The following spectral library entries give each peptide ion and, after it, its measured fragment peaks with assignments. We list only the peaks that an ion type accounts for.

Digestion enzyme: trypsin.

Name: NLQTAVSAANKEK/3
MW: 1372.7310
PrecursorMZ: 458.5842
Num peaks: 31
101.071 22 imm(Q)
102.055 8 imm(E)
129.102 75 y1-H2O
130.086 17 y1-NH3
143.118 14 int. AV-CO
145.097 9 int. TA-CO
147.113 39 y1
159.077 8 int. SA
171.113 13 int. AV
173.092 20 int. TA
200.139 100 a2
212.103 9 int. QT-H2O
228.134 20 b2
230.113 11 int. QT
242.149 12 int. LQ
258.144 8 y2-H2O
356.192 8 b3
374.203 9 y7^2
423.735 13 y8^2
450.247 12 y9-H2O^2
509.780 15 y10^2
518.291 10 y4
564.802 33 y11-H2O^2
565.301 34 y11-NH3^2
589.331 23 y5
630.350 9 y12^2
660.370 19 y6
687.368 9 prec^2
747.399 65 y7
846.469 19 y8
917.507 16 y9
Conf.: 99%

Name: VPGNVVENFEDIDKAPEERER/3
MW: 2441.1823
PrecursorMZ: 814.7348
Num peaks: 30
169.133 13 a2
175.119 18 y1
197.128 9 b2
269.123 24 int. PGN
340.197 22 a4
351.165 5 b4-NH3
368.193 37 b4
408.202 5 y6^2
439.266 14 a5
450.233 9 b5-NH3
467.260 22 b5
507.769 36 y8^2
621.824 24 y10^2
743.856 5 y12^2
744.359 7 y12^2 13C
781.710 100 y20^3
809.058 12 prec-NH3^3
817.387 11 y13^2
874.413 25 y14^2
929.933 8 y15-H2O^2
930.424 13 y15-NH3^2
938.935 58 y15^2
979.962 9 y16-NH3^2
988.470 84 y16^2
1014.531 11 y8
1037.999 22 y17^2
1095.021 12 y18^2
1115.027 6 y19-NH3^2
1123.541 55 y19^2
1172.068 15 y20^2
Conf.: 99%